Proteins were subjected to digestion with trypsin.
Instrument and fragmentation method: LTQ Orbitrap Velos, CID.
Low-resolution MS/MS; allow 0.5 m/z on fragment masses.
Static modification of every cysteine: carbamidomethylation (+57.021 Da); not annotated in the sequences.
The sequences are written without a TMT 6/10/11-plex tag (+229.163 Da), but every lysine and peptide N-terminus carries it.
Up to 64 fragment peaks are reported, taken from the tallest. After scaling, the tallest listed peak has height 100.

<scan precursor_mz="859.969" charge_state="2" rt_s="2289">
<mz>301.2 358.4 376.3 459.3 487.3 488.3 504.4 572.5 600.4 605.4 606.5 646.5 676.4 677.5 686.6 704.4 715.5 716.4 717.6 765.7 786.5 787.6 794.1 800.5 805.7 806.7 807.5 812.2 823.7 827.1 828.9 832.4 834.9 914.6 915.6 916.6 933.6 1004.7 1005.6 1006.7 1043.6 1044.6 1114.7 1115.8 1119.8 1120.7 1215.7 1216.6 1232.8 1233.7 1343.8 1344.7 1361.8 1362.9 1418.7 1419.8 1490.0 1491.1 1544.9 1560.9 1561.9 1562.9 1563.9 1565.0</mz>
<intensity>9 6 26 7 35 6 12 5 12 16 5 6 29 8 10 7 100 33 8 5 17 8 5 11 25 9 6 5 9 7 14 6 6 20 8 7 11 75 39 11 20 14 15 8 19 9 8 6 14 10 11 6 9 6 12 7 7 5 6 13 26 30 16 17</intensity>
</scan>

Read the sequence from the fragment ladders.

Taking the precursor at m/z 859.969 with its charge of 2+, we get a neutral mass of 1717.923 Da.

Start at 19.018 (water plus a proton) and follow the y series from the C-terminus:
y1 376.3: +357.3 = K(+229.16)
y2 504.4: +128.1 = Q
y3 605.4: +101.0 = T
y4 676.4: +71.0 = A
y5 805.7: +129.3 = E
y6 933.6: +127.9 = Q
y7 1004.7: +71.1 = A
y8 1119.8: +115.1 = D
y9 1232.8: +113.0 = L/I
y10 1361.8: +129.0 = E
y11 1418.7: +56.9 = G
The whole peptide (MH+) lies 300.2 above the last y ion, matching A with the terminal +229.16

Reading from the N-terminal end, the b series starts at a proton (1.007):
b1 301.2: +300.2 = A with the terminal +229.16
b(n) 487.3: +186.1 = a gap consistent with W, or A + D, or E + G, or S + V
b(n) 600.4: +113.1 = L/I
b(n) 715.5: +115.1 = D
b(n) 786.5: +71.0 = A
b(n) 914.6: +128.1 = Q
b(n) 1043.6: +129.0 = E
b(n) 1114.7: +71.1 = A
b(n) 1343.8: +229.1 = a gap consistent with D + N, or Q + T
Delta mass, final b ion to full peptide (MH+ minus water): 357.1 = K(+229.16)

With a calculated mass of 1717.925 Da, AGEIDAQEATQK is the matched peptide. These steps cannot tell L from I.

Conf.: almost certain, 99%
Fragment ions:
b1 301.2
y1 376.3
a3 459.3
b3 487.3
b3 isotope 488.3
y2 504.4
a4 572.5
b4 600.4
y3 605.4
y3 isotope 606.5
y4 676.4
y4 isotope 677.5
b5 715.5
b5 isotope 716.4
b6 786.5
y5 805.7
y5 isotope 806.7
b7 914.6
y6 933.6
y7 1004.7
y7 isotope 1005.6
b8 1043.6
b8 isotope 1044.6
b9 1114.7
b9 isotope 1115.8
y8 1119.8
y8 isotope 1120.7
y9 1232.8
y9 isotope 1233.7
b11 1343.8
y10 1361.8
y10 isotope 1362.9
y11 1418.7
y11 isotope 1419.8